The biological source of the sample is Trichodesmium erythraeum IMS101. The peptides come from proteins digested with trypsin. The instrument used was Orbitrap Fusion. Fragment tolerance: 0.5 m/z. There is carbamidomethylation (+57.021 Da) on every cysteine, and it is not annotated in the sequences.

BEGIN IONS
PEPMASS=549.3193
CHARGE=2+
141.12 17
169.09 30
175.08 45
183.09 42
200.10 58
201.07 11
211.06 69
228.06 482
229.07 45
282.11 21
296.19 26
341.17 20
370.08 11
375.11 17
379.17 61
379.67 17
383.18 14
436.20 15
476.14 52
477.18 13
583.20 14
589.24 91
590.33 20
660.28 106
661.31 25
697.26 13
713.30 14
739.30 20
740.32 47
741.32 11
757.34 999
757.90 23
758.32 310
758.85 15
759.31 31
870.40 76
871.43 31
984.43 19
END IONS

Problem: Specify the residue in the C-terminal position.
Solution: Arginine, written R.

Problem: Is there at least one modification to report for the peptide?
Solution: No, there is none to report.

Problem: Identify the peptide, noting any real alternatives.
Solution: {"LNIPALTAER": "99%"}

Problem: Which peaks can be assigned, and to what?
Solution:
- 757.34: y7
- 228.06: b2
- 660.28: y6
- 589.24: y5
- 870.40: y8
- 211.06: b2-NH3
- 379.17: y7^2+
- 200.10: a2
- 476.14: y4
- 740.32: y7-NH3
- 175.08: y1
- 871.43: y8 M+1
- 661.31: y6 M+1
- 739.30: y7-H2O
- 341.17: b3
- 590.33: y5 M+1
- 375.11: y3
- 477.18: y4 M+1
- 741.32: y7-NH3 M+1

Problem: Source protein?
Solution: Ribosome-recycling factor (frr, Q10Y49), residues 97 to 106.

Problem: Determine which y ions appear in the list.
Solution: y1, y3, y4, y5, y6, y7 and y8.

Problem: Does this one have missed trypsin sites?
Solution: No missed cleavages.